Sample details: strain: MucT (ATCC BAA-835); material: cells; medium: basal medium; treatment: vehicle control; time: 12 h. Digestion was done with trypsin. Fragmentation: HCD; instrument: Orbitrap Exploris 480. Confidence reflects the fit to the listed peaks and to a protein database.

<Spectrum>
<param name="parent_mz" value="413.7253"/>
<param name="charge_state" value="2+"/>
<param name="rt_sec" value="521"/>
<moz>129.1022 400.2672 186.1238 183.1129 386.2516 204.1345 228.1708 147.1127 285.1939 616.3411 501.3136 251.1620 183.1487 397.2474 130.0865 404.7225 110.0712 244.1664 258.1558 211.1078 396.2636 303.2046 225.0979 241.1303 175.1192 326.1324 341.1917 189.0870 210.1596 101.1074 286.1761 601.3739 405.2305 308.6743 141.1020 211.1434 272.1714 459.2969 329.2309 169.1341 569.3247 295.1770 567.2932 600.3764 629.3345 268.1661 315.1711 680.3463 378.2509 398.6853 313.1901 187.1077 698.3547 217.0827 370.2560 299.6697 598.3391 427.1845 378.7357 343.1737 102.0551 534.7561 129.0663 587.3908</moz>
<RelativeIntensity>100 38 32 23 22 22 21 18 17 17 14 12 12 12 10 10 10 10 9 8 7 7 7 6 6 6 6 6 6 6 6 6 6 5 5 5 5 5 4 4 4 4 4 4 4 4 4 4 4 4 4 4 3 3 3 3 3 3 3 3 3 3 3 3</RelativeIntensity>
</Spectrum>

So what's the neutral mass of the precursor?
In daltons, 825.436, from (m/z − 1.00728) × 2.

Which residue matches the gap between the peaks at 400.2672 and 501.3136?
Gap of 101.0464 observed, consistent with residue mass 101.0477 for threonine (T).

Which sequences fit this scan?
(pyro)-QVDTPRK - good

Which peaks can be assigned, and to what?
101.1074 [immonium K] | 129.1022 [y1-H2O] | 130.0865 [y1-NH3] | 147.1127 [y1] | 183.1129 [a2] | 211.1078 [b2] | 251.1620 [y4^2] | 299.6697 [y5-H2O^2] | 308.6743 [y5^2] | 326.1324 [b3] | 400.2672 [y3] | 404.7225 [prec-H2O^2] | 427.1845 [b4] | 501.3136 [y4] | 616.3411 [y5]

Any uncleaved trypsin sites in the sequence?
Missed sites: 1, after R6.

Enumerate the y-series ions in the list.
y1, y3, y4 and y5.

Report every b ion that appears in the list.
b2, b3 and b4.